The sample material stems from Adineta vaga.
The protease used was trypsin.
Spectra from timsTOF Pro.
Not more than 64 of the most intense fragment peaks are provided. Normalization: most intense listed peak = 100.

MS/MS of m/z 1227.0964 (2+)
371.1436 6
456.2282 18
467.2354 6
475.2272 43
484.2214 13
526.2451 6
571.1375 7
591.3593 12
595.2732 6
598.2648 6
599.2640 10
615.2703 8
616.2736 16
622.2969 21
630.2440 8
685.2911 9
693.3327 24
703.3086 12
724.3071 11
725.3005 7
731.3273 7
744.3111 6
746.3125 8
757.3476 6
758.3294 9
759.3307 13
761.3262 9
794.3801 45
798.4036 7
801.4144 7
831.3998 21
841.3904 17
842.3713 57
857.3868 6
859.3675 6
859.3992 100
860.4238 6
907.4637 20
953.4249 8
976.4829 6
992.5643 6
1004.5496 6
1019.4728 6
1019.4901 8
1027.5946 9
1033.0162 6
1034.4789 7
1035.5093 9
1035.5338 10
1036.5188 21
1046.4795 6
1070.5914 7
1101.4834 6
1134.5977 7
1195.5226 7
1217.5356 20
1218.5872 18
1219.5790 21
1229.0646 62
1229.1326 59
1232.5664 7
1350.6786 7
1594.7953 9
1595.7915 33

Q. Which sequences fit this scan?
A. EQMINSGVPFESVQLTAFGQDR (99%)

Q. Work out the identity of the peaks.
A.
m/z 371.1436: b3-H2O
m/z 475.2272: y4
m/z 484.2214: b4-H2O
m/z 598.2648: b5-H2O
m/z 616.2736: b5
m/z 622.2969: y5
m/z 685.2911: b6-H2O
m/z 693.3327: y6
m/z 703.3086: b6
m/z 794.3801: y7
m/z 831.3998: a8
m/z 841.3904: b8-H2O
m/z 842.3713: b8-NH3
m/z 859.3992: b8
m/z 907.4637: y8
m/z 976.4829: y18^2
m/z 1033.0162: y19^2
m/z 1035.5338: y9
m/z 1134.5977: y10
m/z 1218.5872: p-NH3^2
m/z 1232.5664: b11
m/z 1350.6786: y12
m/z 1594.7953: y14

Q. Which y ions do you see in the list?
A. y4, y5, y6, y7, y8, y9, y10, y12, y14, y18 and y19.

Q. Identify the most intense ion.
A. Identity of m/z 859.3992: b8 - the first 8 residues (EQMINSGV), charge 1+.

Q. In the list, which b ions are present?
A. b5, b6, b8 and b11.